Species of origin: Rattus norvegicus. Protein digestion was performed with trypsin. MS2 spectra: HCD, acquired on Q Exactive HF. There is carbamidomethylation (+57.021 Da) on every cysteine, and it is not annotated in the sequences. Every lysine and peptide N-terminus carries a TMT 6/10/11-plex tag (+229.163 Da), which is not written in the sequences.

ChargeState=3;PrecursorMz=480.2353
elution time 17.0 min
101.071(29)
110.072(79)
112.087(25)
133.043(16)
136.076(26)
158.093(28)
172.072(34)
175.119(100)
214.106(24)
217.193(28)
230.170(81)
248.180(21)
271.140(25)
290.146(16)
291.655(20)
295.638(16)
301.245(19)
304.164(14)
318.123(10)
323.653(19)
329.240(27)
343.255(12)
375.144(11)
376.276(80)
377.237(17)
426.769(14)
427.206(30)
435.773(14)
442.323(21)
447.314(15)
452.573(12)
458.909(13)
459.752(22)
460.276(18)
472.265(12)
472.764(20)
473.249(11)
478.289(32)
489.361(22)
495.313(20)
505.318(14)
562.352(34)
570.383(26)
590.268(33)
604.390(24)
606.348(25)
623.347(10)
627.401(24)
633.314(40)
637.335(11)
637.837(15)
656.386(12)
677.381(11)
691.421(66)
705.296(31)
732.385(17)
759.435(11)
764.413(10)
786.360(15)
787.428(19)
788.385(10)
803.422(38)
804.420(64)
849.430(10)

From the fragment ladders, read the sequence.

For the precursor at m/z 480.2353 in charge state 3+, the neutral mass is 1437.684 Da.

y-ion ladder, read starting at the C-terminus, from H2O plus a proton (19.018):
y1 175.119: +156.101 = R
y2 290.146: +115.027 = D
y3 427.206: +137.060 = H
y4 590.268: +163.062 = Y
y5 705.296: +115.028 = perhaps D
The last y ion falls 733.40 short of MH+, which corresponds to residues not identified by this step

b series, reading in from the N-terminus, initial value a proton (1.007):
b1 377.237: +376.230 = F with the terminal +229.16
b2 478.289: +101.052 = T
b3 606.348: +128.059 = Q
b5 849.430: +243.082 = a gap, perhaps D + Q, or E + N, or G + W

Given the precursor mass, the b ion at 606.348 and the y ion at 705.296 break bonds that are 128.05 apart: Q

Putting the steps together: FTQQ{115.028}YHDR. This is not a full sequence.

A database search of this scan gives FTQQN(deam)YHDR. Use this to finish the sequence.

115.028 = N(deam) (calculated 115.027)
Total: 1437.684 Da calculated, 1437.684 Da from the precursor.

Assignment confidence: very high
Ion assignments:
m/z 101.071: imm(Q)
m/z 110.072: imm(H)
m/z 112.087: imm(R-NH3)
m/z 136.076: imm(Y)
m/z 158.093: y1-NH3
m/z 175.119: y1
m/z 214.106: y3++
m/z 230.170: intact tag
m/z 290.146: y2
m/z 295.638: y4++
m/z 377.237: b1
m/z 427.206: y3
m/z 460.276: b2-H2O
m/z 478.289: b2
m/z 590.268: y4
m/z 606.348: b3
m/z 705.296: y5
m/z 849.430: b5